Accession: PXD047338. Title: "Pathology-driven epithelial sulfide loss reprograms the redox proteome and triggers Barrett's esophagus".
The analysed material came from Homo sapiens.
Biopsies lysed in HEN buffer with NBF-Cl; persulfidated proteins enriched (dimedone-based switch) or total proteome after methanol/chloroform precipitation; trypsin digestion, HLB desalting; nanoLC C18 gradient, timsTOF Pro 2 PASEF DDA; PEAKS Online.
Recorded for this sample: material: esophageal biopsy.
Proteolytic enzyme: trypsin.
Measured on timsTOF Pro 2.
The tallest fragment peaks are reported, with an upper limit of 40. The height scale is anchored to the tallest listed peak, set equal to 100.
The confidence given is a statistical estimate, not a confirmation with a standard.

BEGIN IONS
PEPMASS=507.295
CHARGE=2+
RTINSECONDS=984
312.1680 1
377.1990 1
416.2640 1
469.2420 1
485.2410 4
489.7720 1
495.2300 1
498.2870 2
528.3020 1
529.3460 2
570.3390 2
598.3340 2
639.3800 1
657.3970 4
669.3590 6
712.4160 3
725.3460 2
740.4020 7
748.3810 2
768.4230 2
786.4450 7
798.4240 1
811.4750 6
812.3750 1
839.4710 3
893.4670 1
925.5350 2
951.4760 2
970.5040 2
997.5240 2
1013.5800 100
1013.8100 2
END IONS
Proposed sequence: AREQLAAVR
How sure: 99%
Could also be: none found
Mods: none
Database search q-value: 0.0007
Organism: Homo sapiens
Observed mass: 1012.575 Da
Residues the ladder does not order: A1-R2
Assignments: 416.2640 = y4, 485.2410 = b4, 498.2870 = p-H2O 2+, 529.3460 = y5, 598.3340 = b5, 657.3970 = y6, 669.3590 = b6, 740.4020 = b7, 768.4230 = y7-H2O, 786.4450 = y7, 811.4750 = a8, 839.4710 = b8, 925.5350 = y8-NH3, 1013.5800 = p